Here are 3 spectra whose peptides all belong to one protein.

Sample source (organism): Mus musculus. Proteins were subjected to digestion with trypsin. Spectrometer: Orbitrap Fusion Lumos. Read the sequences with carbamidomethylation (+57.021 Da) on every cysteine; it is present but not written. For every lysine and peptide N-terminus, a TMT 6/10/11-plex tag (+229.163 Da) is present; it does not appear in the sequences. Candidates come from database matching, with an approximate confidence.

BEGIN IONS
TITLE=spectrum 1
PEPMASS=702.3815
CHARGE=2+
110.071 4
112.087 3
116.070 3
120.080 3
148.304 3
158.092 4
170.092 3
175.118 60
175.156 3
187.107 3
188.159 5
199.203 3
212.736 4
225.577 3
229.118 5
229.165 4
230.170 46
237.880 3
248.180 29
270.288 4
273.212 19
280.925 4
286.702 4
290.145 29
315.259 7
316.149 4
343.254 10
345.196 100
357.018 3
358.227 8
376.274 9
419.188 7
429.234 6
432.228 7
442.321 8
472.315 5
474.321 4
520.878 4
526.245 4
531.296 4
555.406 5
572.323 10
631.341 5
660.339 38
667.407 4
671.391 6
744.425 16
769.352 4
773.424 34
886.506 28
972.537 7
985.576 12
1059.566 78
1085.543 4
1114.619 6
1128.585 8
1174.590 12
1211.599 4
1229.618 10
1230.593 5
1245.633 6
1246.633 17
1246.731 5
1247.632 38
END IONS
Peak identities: {"b1+": 345.196, "y9+": 1059.566, "y1+": 175.118, "cleaved tag": 230.170, "b4+": 660.339, "b5+": 773.424, "y2+": 290.145, "b6+": 886.506, "y6+": 744.425, "b7+": 985.576, "y8+": 972.537, "y3+": 419.188, "b2+": 432.228, "b8+": 1114.619, "internal SVEL": 429.234, "internal VE": 229.118, "y5+": 631.341, "y1-NH3+": 158.092, "b3+": 531.296, "internal SVE": 316.149, "internal SV": 187.107, "imm. R-NH3": 112.087}
What it could be:
#1 N[Deamidated]SVELLVEDR: confident

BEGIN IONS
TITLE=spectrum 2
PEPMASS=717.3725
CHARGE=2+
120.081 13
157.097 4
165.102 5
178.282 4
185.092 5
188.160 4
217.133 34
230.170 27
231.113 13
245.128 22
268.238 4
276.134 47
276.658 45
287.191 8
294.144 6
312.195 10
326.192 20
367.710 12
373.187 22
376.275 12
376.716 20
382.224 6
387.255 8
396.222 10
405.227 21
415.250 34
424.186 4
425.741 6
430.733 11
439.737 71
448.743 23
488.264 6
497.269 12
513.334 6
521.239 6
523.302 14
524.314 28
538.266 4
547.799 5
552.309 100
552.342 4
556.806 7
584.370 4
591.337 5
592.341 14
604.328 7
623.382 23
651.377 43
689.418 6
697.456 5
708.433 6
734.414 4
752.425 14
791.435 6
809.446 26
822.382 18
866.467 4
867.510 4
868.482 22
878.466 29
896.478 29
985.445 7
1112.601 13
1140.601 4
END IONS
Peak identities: {"b3+": 552.309, "b7-H2O++": 439.737, "y2-H2O+": 276.134, "b4+": 651.377, "b2+": 415.250, "internal PF-CO": 217.133, "b7-H2O+": 878.466, "b7+": 896.478, "a3+": 524.314, "cleaved tag": 230.170, "b6+": 809.446, "b7++": 448.743, "a4+": 623.382, "internal PF": 245.128, "a7+": 868.482, "internal PFQ": 373.187, "b6++": 405.227, "b5++": 376.716, "b5+": 752.425, "imm. F": 120.081, "a9+": 1112.601, "b8++": 497.269, "b5-H2O++": 367.710, "b6-H2O++": 396.222, "b1+": 287.191, "a2+": 387.255, "b8-H2O++": 488.264, "b6-H2O+": 791.435, "y2+": 294.144, "y4-NH3+": 521.239, "internal SP": 185.092, "internal SP-CO": 157.097, "b9+": 1140.601, "y4+": 538.266, "y3-NH3+": 424.186, "b5-H2O+": 734.414}
What it could be:
#1 GQHVTGSPFQF: confident

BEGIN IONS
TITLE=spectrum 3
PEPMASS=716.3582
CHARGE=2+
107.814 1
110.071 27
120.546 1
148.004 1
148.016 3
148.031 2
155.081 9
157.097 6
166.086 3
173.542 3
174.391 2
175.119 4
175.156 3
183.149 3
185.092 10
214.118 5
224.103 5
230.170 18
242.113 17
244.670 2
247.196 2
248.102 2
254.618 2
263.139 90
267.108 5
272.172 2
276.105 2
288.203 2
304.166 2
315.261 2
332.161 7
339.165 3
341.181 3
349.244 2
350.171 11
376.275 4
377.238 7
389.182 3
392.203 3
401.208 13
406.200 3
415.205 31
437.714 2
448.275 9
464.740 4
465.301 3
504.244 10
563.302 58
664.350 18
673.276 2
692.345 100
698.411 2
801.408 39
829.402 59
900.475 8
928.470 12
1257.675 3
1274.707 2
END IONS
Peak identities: {"b4+": 692.345, "y2+": 263.139, "b5+": 829.402, "b3+": 563.302, "a5+": 801.408, "b5++": 415.205, "imm. H": 110.071, "cleaved tag": 230.170, "a4+": 664.350, "internal PGS": 242.113, "b6+": 928.470, "y3+": 350.171, "internal SP": 185.092, "y5+": 504.244, "internal PG": 155.081, "b2+": 448.275, "a6+": 900.475, "b1+": 377.238, "y3-H2O+": 332.161, "internal SP-CO": 157.097, "internal EH": 267.108, "internal PGS-H2O": 224.103, "b6++": 464.740, "internal VPGS": 341.181, "y4-H2O+": 389.182, "b5-H2O++": 406.200, "internal PGSP": 339.165, "y1+": 166.086, "a1+": 349.244}
What it could be:
#1 FADEHVPGSPF: confident

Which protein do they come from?
Filamin-B (Flnb, Q80X90).